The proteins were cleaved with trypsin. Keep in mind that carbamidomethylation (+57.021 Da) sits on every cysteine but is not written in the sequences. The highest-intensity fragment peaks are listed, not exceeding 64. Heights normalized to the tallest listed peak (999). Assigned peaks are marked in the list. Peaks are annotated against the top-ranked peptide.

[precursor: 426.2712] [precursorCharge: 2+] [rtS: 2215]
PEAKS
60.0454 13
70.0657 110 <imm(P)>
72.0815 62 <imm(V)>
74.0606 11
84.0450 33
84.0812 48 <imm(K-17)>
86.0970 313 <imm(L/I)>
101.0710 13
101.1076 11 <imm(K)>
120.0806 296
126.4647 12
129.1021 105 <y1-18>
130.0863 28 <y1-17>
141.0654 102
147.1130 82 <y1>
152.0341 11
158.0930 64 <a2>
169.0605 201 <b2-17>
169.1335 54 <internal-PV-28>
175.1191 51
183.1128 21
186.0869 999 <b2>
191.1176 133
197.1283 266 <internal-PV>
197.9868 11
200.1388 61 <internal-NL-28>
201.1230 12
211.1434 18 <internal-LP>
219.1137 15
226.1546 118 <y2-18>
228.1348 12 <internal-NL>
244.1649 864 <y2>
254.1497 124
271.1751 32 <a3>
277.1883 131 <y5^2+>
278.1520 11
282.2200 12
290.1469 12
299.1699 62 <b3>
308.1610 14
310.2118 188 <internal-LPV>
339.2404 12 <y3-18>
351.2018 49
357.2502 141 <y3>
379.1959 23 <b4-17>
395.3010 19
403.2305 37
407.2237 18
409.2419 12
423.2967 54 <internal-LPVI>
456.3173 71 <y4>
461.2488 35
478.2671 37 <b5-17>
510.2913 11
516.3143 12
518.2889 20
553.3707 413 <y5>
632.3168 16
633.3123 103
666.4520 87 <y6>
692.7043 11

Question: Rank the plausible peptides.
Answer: ANLPVIPK (very strong)

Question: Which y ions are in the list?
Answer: y1, y2, y3, y4, y5 and y6.

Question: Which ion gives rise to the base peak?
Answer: m/z 186.0869 represents b2, namely the first 2 residues (AN), charge 1+.

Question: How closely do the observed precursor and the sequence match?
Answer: The calculated value is m/z 426.2711, and the resulting error is +0.2 ppm.

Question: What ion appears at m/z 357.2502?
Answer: m/z 357.2502: y3, the last 3 residues (IPK), charge 1+.